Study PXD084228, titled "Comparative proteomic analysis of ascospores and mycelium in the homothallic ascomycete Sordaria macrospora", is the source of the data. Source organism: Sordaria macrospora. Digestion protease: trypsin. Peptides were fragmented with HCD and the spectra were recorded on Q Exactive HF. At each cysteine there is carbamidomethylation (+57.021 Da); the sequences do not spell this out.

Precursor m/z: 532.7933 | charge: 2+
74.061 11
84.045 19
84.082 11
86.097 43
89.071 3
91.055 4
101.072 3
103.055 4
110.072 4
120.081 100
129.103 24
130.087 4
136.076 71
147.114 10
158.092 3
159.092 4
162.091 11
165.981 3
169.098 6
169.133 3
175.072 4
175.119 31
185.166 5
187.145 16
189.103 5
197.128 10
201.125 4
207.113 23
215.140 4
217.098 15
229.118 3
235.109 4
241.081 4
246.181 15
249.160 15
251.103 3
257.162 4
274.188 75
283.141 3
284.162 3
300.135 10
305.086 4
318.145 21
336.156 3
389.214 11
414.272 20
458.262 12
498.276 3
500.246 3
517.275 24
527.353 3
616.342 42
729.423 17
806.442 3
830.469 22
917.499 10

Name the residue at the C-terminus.
Arginine [R].

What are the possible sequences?
FSTLVQDVR
Confidence: 0.99

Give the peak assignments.
120.081: imm(F); 274.188: y2; 86.097: imm(L/I); 616.342: y5; 175.119: y1; 517.275: y4; 207.113: a2; 830.469: y7; 318.145: b3-H2O; 84.045: imm(Q-NH3); 729.423: y6; 187.145: internal TL-CO; 217.098: b2-H2O; 389.214: y3; 74.061: imm(T); 917.499: y8; 197.128: internal TL-H2O; 235.109: b2; 215.140: internal TL; 257.162: y2-NH3; 101.072: imm(Q); 500.246: y4-NH3; 158.092: y1-NH3; 336.156: b3